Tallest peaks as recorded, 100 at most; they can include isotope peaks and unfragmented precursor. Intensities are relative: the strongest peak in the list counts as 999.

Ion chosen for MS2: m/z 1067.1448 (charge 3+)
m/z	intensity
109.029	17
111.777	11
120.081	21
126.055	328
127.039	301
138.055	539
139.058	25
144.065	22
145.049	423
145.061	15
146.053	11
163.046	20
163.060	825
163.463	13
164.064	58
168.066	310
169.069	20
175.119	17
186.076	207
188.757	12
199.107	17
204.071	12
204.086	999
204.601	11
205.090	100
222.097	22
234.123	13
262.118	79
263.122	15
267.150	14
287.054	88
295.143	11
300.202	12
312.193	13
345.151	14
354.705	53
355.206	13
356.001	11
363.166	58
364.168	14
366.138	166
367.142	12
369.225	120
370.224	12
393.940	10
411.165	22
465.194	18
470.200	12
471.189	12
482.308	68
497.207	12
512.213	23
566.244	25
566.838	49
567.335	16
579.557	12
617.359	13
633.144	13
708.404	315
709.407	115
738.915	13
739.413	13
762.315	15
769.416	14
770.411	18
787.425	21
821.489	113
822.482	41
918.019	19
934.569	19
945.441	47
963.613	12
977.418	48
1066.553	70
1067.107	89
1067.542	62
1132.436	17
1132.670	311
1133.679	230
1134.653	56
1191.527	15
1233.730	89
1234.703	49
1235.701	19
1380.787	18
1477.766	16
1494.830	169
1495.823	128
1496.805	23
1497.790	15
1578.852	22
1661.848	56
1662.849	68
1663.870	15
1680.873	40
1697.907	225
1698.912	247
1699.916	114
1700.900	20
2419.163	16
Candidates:
1) N(+1702.58)FTPTILPELPPR at M+2, 90%
Elemental formula: C134H217N19O69; Calculated monoisotopic mass: 3196.4056 Da; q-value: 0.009; Neutral mass: 3198.413 Da (M+2 peak); Residues the ladder does not order: P4-T5, P8-E9
Assignments: 120.081: immonium F, 138.055: oxonium HexNAc fragment, 139.058: oxonium HexNAc fragment M+1, 144.065: oxonium HexNAc fragment, 168.066: oxonium HexNAc-2H2O, 169.069: oxonium HexNAc-2H2O M+1, 175.119: y1, 186.076: oxonium HexNAc-H2O, 199.107: int(TP), 204.086: oxonium HexNAc, 205.090: oxonium HexNAc M+1, 234.123: a2, 262.118: b2, 263.122: b2 M+1, 312.193: int(PTI), 345.151: b3-H2O, 354.705: y6^2+, 355.206: y6^2+ M+1, 363.166: b3, 364.168: b3 M+1, 366.138: oxonium HexHexNAc, 367.142: oxonium HexHexNAc M+1, 369.225: y3, 370.224: y3 M+1, 482.308: y4, 566.838: y10^2+, 567.335: y10^2+ M+1, 617.359: y11^2+, 708.404: y6, 709.407: y6 M+1, 769.416: b7-H2O, 770.411: b7-NH3, 787.425: b7, 821.489: y7, 934.569: y8, 1132.670: y10, 1133.679: y10 M+1, 1233.730: y11, 1380.787: y12, 1494.830: Y0, 1495.823: Y0 M+1, 1697.907: Y1, 1698.912: Y1 M+1, 1699.916: Y1 M+2

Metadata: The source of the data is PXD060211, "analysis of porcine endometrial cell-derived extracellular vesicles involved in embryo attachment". The biological material was derived from Sus scrofa domesticus. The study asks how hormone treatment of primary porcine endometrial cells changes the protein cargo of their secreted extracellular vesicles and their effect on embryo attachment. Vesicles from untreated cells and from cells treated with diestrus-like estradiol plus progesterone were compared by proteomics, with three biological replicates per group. Conditions of this sample: strain: primary endometrial cells; material: extracellular vesicles from cell culture medium; medium: DMEM without fetal bovine serum. Protease used: trypsin. Analysis was carried out on Q Exactive.